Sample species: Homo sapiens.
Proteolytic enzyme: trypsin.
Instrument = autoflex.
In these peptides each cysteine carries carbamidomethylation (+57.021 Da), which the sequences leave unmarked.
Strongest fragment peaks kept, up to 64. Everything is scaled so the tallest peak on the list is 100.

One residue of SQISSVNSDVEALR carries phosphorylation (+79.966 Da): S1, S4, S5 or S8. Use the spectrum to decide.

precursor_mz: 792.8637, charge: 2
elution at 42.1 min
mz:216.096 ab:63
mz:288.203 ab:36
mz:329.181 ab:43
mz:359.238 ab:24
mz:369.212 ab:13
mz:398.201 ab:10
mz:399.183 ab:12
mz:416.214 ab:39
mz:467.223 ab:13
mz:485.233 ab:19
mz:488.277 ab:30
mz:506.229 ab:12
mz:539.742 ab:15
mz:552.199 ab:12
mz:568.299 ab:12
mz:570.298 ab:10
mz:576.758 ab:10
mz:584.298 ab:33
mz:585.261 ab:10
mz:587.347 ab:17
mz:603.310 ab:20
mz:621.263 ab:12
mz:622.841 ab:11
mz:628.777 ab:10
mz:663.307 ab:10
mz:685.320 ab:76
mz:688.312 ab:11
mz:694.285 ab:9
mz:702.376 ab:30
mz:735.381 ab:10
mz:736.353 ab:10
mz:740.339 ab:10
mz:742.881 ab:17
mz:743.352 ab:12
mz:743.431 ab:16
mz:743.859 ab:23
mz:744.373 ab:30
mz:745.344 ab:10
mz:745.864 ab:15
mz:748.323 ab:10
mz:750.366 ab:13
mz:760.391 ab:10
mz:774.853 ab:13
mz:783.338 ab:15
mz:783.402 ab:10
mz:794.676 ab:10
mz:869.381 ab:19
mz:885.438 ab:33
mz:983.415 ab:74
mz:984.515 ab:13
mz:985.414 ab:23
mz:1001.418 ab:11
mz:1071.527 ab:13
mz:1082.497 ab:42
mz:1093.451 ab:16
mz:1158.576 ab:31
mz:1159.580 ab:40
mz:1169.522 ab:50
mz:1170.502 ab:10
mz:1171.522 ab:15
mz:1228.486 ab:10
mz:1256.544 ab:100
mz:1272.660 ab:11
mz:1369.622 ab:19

site: S8 | peptide: SQISSVNS[Phospho]DVEALR. Evidence: y7 at 869.381, y8 at 983.415 and y9 at 1082.497. Fits S8. Does not fit S5. Compatible with y8 at 983.415, y9 at 1082.497 and y10 at 1169.522: S8. Not compatible: S4. The site that agrees with y12(2+) at 685.320, y8 at 983.415 and y11 at 1256.544 is S8 and not S1.

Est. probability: 99%
Assignments:
1256.544,y11
685.320,y12(2+)
983.415,y8
216.096,b2
1169.522,y10
329.181,b3
1082.497,y9
1159.580,y11-H3PO4 M+1
416.214,b4
288.203,y2
584.298,b6-H2O
885.438,y8-H3PO4
1158.576,y11-H3PO4
702.376,y6
488.277,y4
359.238,y3
485.233,b5-H2O
869.381,y7
1369.622,y12
587.347,y5
1071.527,y10-H3PO4
984.515,y9-H3PO4
399.183,b4-NH3
398.201,b4-H2O
628.777,y11(2+)
576.758,y10-NH3(2+)
585.261,y10(2+)
740.339,y13-H2O(2+)